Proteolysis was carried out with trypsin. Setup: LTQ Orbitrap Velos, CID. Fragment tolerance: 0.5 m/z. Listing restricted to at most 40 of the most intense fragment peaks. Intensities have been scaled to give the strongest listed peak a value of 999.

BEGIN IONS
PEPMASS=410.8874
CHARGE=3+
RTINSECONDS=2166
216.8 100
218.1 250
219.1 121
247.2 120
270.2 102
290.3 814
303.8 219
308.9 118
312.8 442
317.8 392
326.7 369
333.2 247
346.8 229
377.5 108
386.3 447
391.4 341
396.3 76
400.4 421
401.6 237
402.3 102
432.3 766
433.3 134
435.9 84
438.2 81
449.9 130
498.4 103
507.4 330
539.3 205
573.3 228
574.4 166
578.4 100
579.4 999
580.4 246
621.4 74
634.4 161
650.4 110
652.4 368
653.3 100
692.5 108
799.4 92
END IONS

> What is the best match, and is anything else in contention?
SNHVTLFVDAK, probability 0.99

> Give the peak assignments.
y4++ (216.8), y2 (218.1), b5++ (270.2), y5++ (290.3), b6-H2O++ (317.8), b6++ (326.7), y3 (333.2), y6++ (346.8), b7-H2O++ (391.4), b7++ (400.4), y4 (432.3), y4 isotope (433.3), b4 (438.2), b8++ (449.9), b9-H2O++ (498.4), b9++ (507.4), b5 (539.3), y5 (579.4), y5 isotope (580.4), b6-H2O (634.4), b6 (652.4), b6 isotope (653.3), y6 (692.5), b7 (799.4)